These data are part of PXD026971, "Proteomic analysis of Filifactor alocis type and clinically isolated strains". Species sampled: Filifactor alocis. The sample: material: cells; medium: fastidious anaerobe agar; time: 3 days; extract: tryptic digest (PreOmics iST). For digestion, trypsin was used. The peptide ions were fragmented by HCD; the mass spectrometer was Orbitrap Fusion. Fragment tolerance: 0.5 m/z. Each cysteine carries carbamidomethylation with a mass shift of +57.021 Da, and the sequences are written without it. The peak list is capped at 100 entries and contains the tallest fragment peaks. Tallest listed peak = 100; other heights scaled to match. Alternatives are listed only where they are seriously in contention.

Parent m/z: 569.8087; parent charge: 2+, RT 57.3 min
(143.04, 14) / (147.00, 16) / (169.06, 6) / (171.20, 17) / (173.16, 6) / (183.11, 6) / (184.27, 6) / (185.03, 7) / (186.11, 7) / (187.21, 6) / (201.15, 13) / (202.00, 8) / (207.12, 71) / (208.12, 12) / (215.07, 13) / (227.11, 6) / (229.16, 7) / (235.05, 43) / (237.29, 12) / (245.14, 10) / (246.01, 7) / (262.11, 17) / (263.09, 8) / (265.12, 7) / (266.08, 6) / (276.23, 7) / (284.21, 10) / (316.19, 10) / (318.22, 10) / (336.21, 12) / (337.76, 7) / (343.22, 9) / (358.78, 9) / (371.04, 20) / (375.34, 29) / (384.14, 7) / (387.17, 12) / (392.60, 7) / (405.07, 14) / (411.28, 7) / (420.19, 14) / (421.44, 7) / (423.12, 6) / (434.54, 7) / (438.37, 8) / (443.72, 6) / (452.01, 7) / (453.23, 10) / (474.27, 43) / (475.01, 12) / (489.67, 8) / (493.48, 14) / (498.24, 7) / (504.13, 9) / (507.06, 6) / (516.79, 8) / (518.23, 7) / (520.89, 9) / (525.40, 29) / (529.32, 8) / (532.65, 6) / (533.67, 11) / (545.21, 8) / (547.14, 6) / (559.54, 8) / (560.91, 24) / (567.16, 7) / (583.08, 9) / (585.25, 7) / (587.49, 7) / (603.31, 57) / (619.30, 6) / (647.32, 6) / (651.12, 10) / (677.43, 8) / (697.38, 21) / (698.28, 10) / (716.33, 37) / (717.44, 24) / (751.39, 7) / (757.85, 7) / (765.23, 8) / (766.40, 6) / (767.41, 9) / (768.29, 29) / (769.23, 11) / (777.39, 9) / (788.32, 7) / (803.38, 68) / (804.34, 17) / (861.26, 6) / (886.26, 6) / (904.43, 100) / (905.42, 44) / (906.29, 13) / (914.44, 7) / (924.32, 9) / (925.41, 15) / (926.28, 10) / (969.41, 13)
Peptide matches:
#1 AYTSLEVISR: 0.99
Modified residues: none; Elemental formula: C50H83N13O17; Monoisotopic mass: 1137.6030 Da; Precursor mass error: -0.1 ppm; Explained intensity: 42%; Bond coverage: 6 of 9; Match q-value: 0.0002; Organism: Filifactor alocis; Observed mass: 1137.603 Da
Assigned peaks:
a2: 207.12
b2: 235.05
y2: 262.11
b3: 336.21
y6²⁺: 358.78
b4-H2O: 405.07
b4: 423.12
y4: 474.27
b5-H2O: 518.23
prec-H2O²⁺: 560.91
y5-H2O: 585.25
y5: 603.31
b6-H2O: 647.32
y6: 716.33
y7: 803.38
y7 M+1: 804.34
y8: 904.43
y8 M+1: 905.42